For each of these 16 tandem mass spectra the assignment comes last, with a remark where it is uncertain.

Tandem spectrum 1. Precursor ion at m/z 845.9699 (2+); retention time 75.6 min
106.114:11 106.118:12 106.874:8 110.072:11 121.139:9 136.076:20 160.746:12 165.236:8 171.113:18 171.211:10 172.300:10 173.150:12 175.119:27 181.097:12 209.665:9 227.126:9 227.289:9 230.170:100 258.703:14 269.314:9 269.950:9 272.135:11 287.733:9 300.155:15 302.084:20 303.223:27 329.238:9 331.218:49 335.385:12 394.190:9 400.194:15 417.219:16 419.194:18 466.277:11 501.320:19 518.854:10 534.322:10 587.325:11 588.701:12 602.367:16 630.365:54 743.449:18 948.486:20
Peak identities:
imm Y: 136.076
y1: 175.119
cleaved tag: 230.170
y2-NH3: 272.135
int(LGE): 300.155
a1: 303.223
b1: 331.218
y4-NH3: 400.194
y4: 417.219
int(PTYG): 419.194
b3: 501.320
y6: 587.325
a4: 602.367
b4: 630.365
b5: 743.449
y9: 948.486
Call: (tmt)-TLGEIPTYGLAGNR
Estimated confidence: 99%
Mods: a TMT 6/10/11-plex tag on the N-terminus

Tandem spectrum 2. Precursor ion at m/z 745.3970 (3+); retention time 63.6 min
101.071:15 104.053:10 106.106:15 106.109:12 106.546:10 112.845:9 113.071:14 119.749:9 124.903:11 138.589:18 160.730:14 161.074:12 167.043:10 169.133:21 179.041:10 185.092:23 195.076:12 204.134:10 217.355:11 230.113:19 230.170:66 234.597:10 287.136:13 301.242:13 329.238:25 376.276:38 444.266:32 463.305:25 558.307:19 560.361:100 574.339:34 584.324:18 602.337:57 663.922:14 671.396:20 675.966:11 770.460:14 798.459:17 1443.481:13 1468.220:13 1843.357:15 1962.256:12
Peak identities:
imm Q: 101.071
imm M: 104.053
int(PS): 185.092
int(TQ): 230.113
cleaved tag: 230.170
int(TQG): 287.136
a1: 301.242
b1: 329.238
y1: 376.276
b2: 444.266
y2: 463.305
y3: 560.361
a4: 574.339
b4-H2O: 584.324
b4: 602.337
y4-NH3: 671.396
a6: 770.460
b6: 798.459
Call: (tmt)-VDGTPVTQGMETTQPSK(tmt)
Estimated confidence: 90%
Mods: a TMT 6/10/11-plex tag on the N-terminus and a TMT 6/10/11-plex tag on K17

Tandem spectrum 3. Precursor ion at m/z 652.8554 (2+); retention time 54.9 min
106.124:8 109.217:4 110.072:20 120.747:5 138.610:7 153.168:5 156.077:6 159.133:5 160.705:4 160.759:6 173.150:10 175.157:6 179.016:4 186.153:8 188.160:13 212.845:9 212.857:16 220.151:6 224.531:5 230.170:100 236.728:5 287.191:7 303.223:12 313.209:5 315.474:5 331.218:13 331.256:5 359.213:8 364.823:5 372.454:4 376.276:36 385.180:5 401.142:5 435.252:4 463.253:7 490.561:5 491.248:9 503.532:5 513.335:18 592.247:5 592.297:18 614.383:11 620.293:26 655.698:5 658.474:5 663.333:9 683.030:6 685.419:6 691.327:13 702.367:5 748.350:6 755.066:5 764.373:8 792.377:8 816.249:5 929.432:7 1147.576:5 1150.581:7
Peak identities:
imm H: 110.072
cleaved tag: 230.170
y1: 376.276
a3: 592.297
y3: 614.383
b3: 620.293
a4: 663.333
y4: 685.419
b4: 691.327
b6: 929.432
Call: (tmt)-M(ox)ENAHTK(tmt)
Estimated confidence: 65%
Could also be: (tmt)-M(ox)ENATHK(tmt), 15%; something unlisted, 20%

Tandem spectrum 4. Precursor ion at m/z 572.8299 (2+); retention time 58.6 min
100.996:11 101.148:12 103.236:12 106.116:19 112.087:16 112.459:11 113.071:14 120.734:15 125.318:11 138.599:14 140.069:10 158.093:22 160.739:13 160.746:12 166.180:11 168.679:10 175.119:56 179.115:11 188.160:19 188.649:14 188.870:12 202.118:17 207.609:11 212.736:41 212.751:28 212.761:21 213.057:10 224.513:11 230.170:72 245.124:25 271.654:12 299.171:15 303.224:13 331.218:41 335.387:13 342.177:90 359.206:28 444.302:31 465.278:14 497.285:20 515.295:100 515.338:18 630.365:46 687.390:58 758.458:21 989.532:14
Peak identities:
imm R-NH3: 112.087
y1-NH3: 158.093
y1: 175.119
cleaved tag: 230.170
y2-NH3: 245.124
a1: 303.224
b1: 331.218
y3-NH3: 342.177
y3: 359.206
b2: 444.302
y5-H2O: 497.285
y5: 515.295
b3: 515.338
b4: 630.365
b5: 687.390
Call: (tmt)-TLADGVPSR
Estimated confidence: 99%
Mods: a TMT 6/10/11-plex tag on the N-terminus

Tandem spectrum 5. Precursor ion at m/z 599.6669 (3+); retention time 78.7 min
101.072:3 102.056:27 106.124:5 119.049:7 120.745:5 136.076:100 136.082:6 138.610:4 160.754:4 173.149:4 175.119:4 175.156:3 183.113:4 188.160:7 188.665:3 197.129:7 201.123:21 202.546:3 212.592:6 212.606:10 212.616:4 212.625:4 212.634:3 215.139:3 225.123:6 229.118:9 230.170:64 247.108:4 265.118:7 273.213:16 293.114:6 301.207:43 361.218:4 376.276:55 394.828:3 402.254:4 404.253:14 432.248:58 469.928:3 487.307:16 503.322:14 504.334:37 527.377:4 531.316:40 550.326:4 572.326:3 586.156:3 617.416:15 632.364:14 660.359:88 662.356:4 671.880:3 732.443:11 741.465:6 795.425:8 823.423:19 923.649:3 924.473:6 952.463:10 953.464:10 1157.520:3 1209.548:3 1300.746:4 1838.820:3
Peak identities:
imm Q: 101.072
imm E: 102.056
imm Y: 136.076
int(VE-CO): 201.123
int(VE): 229.118
cleaved tag: 230.170
int(EY-CO): 265.118
a1: 273.213
int(EY): 293.114
b1: 301.207
y1: 376.276
a2: 404.253
b2: 432.248
y2-NH3: 487.307
a3: 503.322
y2: 504.334
b3: 531.316
y3: 617.416
a4: 632.364
b4: 660.359
y4: 732.443
a5: 795.425
b5: 823.423
a6: 924.473
b6: 952.463
b6 iso1: 953.464
Call: (tmt)-AMVEYEIDLQK(tmt)
Estimated confidence: 99%
Mods: a TMT 6/10/11-plex tag on the N-terminus and a TMT 6/10/11-plex tag on K11

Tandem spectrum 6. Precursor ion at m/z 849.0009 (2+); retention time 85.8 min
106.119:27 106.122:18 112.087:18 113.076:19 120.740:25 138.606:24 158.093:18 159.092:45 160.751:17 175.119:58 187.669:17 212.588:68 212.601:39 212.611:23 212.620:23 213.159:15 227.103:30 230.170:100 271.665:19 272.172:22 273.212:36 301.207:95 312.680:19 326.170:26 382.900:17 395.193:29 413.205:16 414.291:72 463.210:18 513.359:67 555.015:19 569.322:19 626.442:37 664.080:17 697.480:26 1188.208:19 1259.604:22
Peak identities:
imm R-NH3: 112.087
y1-NH3: 158.093
imm W: 159.092
y1: 175.119
cleaved tag: 230.170
a1: 273.212
b1: 301.207
int(PEV): 326.170
int(PEVS): 413.205
b2: 414.291
b3: 513.359
b4: 626.442
b5: 697.480
Call: (tmt)-ALVLANPEVSLWR
Estimated confidence: 99%
Mods: a TMT 6/10/11-plex tag on the N-terminus

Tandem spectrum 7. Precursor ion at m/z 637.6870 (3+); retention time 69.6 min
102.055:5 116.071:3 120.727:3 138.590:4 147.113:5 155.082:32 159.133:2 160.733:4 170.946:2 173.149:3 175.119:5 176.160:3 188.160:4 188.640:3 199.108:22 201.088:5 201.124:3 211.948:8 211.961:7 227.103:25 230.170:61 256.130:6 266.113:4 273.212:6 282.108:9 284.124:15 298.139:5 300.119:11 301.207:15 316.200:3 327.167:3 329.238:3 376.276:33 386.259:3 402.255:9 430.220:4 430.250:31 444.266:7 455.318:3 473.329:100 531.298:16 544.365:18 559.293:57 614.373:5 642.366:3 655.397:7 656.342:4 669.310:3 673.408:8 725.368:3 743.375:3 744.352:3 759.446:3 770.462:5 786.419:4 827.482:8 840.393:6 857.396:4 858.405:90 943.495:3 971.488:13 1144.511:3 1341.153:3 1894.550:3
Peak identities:
imm E: 102.055
int(GP): 155.082
y1++: 188.640
int(EP-CO): 199.108
int(EA): 201.088
int(EP): 227.103
cleaved tag: 230.170
int(GPE-H2O): 266.113
a1: 273.212
int(PSD-H2O): 282.108
int(GPE): 284.124
int(PEA): 298.139
int(PSD): 300.119
b1: 301.207
y1: 376.276
a2: 402.255
b2: 430.250
y2-H2O: 455.318
y2: 473.329
a3: 531.298
y3: 544.365
b3: 559.293
y4-H2O: 655.397
b4: 656.342
y4: 673.408
b5-H2O: 725.368
b5: 743.375
y5: 770.462
y6: 827.482
b6-H2O: 840.393
b6: 858.405
a7: 943.495
b7: 971.488
Call: (tmt)-AEEPSDLIGPEAPK(tmt)
Estimated confidence: 99%
Mods: a TMT 6/10/11-plex tag on the N-terminus and a TMT 6/10/11-plex tag on K14

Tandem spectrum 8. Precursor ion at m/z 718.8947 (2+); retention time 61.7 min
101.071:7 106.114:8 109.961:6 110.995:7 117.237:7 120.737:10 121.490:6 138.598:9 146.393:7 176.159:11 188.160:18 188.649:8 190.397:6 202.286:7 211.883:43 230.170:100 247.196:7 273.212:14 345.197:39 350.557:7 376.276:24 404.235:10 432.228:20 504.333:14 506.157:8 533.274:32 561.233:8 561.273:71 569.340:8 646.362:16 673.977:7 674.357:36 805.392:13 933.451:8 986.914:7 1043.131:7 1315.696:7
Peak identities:
imm Q: 101.071
cleaved tag: 230.170
b1: 345.197
y1: 376.276
a2: 404.235
b2: 432.228
y2: 504.333
a3: 533.274
b3: 561.273
a4: 646.362
b4: 674.357
b5: 805.392
b6: 933.451
Call: (tmt)-DSEIMQQK(tmt)
Estimated confidence: 99%
Mods: a TMT 6/10/11-plex tag on the N-terminus and a TMT 6/10/11-plex tag on K8

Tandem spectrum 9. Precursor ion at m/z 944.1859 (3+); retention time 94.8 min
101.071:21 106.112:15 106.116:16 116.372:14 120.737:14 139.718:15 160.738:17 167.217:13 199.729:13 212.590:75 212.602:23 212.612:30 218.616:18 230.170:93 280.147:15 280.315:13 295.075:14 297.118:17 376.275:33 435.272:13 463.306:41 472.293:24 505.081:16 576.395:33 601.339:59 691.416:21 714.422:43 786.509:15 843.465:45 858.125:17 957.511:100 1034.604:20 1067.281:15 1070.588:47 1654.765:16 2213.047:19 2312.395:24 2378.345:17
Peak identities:
imm Q: 101.071
cleaved tag: 230.170
y1: 376.275
y2: 463.306
b2: 472.293
y3: 576.395
b3: 601.339
y4: 691.416
b4: 714.422
b5: 843.465
b6: 957.511
y7: 1034.604
b7: 1070.588
Call: (tmt)-IEELENLLQQGGSGVIETDLSK(tmt)
Estimated confidence: 99%
Mods: a TMT 6/10/11-plex tag on the N-terminus and a TMT 6/10/11-plex tag on K22

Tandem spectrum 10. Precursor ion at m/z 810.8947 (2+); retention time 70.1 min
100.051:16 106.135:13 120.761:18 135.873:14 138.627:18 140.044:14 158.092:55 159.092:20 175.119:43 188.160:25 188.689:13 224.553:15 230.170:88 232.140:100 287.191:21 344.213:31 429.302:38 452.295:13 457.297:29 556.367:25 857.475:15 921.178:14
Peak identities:
y1-NH3: 158.092
imm W: 159.092
y1: 175.119
cleaved tag: 230.170
y2: 232.140
b1: 287.191
b2: 344.213
a3: 429.302
b3: 457.297
b4: 556.367
b6: 857.475
Call: (tmt)-GGLVWDENSSDGR
Estimated confidence: 99%
Mods: a TMT 6/10/11-plex tag on the N-terminus

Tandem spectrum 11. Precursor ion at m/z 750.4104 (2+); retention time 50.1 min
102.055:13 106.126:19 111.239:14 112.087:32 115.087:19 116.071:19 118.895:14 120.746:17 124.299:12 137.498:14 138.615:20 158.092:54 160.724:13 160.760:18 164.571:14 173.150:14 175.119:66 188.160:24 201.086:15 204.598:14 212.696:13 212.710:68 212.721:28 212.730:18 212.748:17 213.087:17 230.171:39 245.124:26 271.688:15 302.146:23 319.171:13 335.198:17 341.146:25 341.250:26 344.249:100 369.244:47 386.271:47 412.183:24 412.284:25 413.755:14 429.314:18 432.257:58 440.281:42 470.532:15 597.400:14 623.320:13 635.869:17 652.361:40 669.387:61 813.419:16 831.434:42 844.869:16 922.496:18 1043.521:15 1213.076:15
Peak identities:
imm E: 102.055
imm R-NH3: 112.087
y1-NH3: 158.092
y1: 175.119
cleaved tag: 230.171
y2-NH3: 245.124
y3-NH3: 302.146
y3: 319.171
int(PDQ): 341.146
b1: 386.271
int(APDQ): 412.183
a2: 429.314
y4: 432.257
b2-NH3: 440.281
b4-NH3: 652.361
b4: 669.387
y8-H2O: 813.419
y8: 831.434
b7-NH3: 922.496
y10: 1043.521
Call: (tmt)-RAPDQAAEIGSR
Estimated confidence: 99%
Mods: a TMT 6/10/11-plex tag on the N-terminus

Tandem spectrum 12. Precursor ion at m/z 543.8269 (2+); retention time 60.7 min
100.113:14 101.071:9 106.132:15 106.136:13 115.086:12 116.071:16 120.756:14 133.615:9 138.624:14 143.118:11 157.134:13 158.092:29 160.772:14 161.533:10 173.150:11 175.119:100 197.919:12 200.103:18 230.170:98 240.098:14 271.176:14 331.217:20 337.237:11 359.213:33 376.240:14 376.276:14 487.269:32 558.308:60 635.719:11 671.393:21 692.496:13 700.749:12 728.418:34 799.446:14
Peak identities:
imm Q: 101.071
y1-NH3: 158.092
y1: 175.119
int(QA): 200.103
cleaved tag: 230.170
y2-NH3: 271.176
a1: 331.217
b1: 359.213
b2: 487.269
b3: 558.308
b4: 671.393
b5: 728.418
b6: 799.446
Call: (tmt)-EQAIGAIR
Estimated confidence: 99%
Mods: a TMT 6/10/11-plex tag on the N-terminus

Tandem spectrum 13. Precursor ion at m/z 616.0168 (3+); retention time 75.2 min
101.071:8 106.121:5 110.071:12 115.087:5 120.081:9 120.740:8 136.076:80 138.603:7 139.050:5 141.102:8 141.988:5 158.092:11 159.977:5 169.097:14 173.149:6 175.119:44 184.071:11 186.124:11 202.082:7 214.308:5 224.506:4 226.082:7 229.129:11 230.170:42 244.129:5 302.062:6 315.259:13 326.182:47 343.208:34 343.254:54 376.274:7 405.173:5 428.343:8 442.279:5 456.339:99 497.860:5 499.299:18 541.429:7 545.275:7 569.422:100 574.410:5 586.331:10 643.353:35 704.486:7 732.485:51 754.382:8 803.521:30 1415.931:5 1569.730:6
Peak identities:
imm Q: 101.071
imm Y: 136.076
int(PA-CO): 141.102
y1-NH3: 158.092
int(PA): 169.097
y1: 175.119
int(SN-H2O): 184.071
int(SN): 202.082
y2-NH3: 229.129
cleaved tag: 230.170
int(SGV): 244.129
a1: 315.259
y3-NH3: 326.182
y3: 343.208
b1: 343.254
a2: 428.343
y4: 442.279
b2: 456.339
y5: 499.299
a3: 541.429
b3: 569.422
y6: 586.331
y7: 643.353
a4: 704.486
b4: 732.485
y8-NH3: 754.382
b5: 803.521
Call: (tmt)-LLIYAASNQGSGVPAR
Estimated confidence: 99%
Mods: a TMT 6/10/11-plex tag on the N-terminus

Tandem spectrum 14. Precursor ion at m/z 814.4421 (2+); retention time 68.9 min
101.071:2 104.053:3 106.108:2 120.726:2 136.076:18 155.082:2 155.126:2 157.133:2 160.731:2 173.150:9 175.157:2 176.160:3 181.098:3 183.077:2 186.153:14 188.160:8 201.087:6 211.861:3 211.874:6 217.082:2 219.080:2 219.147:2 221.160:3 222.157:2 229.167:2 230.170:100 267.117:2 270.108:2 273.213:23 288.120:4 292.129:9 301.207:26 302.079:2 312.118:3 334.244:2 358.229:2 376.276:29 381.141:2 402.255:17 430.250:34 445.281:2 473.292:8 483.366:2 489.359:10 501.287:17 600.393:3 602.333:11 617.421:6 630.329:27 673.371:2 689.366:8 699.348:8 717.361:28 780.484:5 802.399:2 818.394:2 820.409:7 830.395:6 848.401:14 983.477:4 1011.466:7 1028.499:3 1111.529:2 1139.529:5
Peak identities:
imm Q: 101.071
imm M: 104.053
imm Y: 136.076
int(EA-H2O): 183.077
int(EA): 201.087
int(ES): 217.082
int(SM): 219.080
cleaved tag: 230.170
int(AES-H2O): 270.108
a1: 273.213
int(AES): 288.120
int(YQ): 292.129
b1: 301.207
y1: 376.276
a2: 402.255
b2: 430.250
a3: 473.292
y2: 489.359
b3: 501.287
y3-NH3: 600.393
a4: 602.333
y3: 617.421
b4: 630.329
a5: 689.366
b5-H2O: 699.348
b5: 717.361
y4: 780.484
a6: 820.409
b6-H2O: 830.395
b6: 848.401
b7: 1011.466
a8: 1111.529
b8: 1139.529
Call: (tmt)-AEAESMYQIK(tmt)
Estimated confidence: 99%
Mods: a TMT 6/10/11-plex tag on the N-terminus and a TMT 6/10/11-plex tag on K10

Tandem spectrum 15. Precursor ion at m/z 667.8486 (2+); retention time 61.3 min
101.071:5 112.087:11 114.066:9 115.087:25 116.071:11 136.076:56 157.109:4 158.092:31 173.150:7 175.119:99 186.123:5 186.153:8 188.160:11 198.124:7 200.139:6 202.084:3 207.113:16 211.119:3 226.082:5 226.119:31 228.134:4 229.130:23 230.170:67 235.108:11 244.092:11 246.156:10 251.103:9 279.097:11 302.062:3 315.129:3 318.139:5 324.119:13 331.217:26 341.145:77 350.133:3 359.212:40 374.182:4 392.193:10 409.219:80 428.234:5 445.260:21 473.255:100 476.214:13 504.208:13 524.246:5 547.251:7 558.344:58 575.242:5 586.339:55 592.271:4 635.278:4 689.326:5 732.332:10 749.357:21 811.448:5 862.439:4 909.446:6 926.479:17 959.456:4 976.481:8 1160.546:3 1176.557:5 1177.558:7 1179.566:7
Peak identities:
imm Q: 101.071
imm R-NH3: 112.087
imm Y: 136.076
y1-H2O: 157.109
y1-NH3: 158.092
y1: 175.119
int(PQ-CO): 198.124
int(NL-CO): 200.139
int(YA-CO): 207.113
int(PQ): 226.119
int(NL): 228.134
y2-NH3: 229.130
cleaved tag: 230.170
int(YA): 235.108
int(QD): 244.092
y2: 246.156
int(DY-CO): 251.103
int(DY): 279.097
y5-NH3++: 318.139
a1: 331.217
int(PQD): 341.145
int(DYA): 350.133
b1: 359.212
y3-NH3: 392.193
y3: 409.219
a2: 445.260
b2: 473.255
int(PQDY): 504.208
y4: 524.246
a3: 558.344
int(PQDYA): 575.242
b3: 586.339
y5-NH3: 635.278
y6-NH3: 732.332
y6: 749.357
b5: 811.448
y7: 862.439
b6-NH3: 909.446
b6: 926.479
y8-NH3: 959.456
y8: 976.481
Call: (tmt)-ENLPQDYAR
Estimated confidence: 99%
Mods: a TMT 6/10/11-plex tag on the N-terminus

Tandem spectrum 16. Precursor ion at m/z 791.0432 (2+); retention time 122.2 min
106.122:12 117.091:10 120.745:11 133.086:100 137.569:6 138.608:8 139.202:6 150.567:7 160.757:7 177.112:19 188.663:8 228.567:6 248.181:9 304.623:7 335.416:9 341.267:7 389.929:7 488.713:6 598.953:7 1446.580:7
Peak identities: nothing assigned
Call: no reliable match

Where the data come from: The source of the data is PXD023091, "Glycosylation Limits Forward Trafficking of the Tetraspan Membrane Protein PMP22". The sample was obtained from Homo sapiens. HEK293 cells transfected with myc-PMP22 variants; anti-myc co-IP from CHAPS lysates, chloroform/methanol precipitation, trypsin digestion, TMT 6-plex labelling; MudPIT LC-MS/MS on Q Exactive HF or Exploris 480, DDA HCD. Recorded for this sample: strain: HEK293; material: cell lysate; treatment: anti-myc co-immunoprecipitation (PMP22 bait); extract: anti-myc immunoprecipitate; method: TMT 6-plex, MudPIT LC-MS/MS. The protease used was trypsin. Ions fragmented via HCD.